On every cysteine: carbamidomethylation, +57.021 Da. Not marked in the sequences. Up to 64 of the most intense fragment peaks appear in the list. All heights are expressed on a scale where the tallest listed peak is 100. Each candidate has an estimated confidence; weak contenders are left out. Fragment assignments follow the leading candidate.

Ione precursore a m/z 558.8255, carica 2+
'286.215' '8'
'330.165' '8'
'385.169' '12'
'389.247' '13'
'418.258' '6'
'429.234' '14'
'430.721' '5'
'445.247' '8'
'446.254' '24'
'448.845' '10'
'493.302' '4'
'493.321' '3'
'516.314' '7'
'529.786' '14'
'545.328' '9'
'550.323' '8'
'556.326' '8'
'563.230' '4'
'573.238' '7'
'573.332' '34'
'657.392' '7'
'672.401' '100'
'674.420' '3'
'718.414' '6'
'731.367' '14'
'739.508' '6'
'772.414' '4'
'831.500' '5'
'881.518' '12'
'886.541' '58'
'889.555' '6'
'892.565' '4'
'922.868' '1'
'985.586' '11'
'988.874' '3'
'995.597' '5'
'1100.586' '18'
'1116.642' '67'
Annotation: {"672.40": "y6", "886.54": "y7 +K(+86.04)", "445.25": "b3 +VMK(+86.04)", "772.41": "b6 +AQQ", "550.32": "p-NH3^2+", "1116.64": "p"}
Candidates, best first:
- VMK(+86.04)AQQVVK - 35%
Precursor neutral mass: 1115.636 Da

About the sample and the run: Source species: Mus musculus. Experimental condition: material: kidney. The digestion used trypsin. Spectra were acquired on timsTOF Pro. Multiply charged fragments may be listed at their singly charged m/z, since the data were charge-deconvoluted.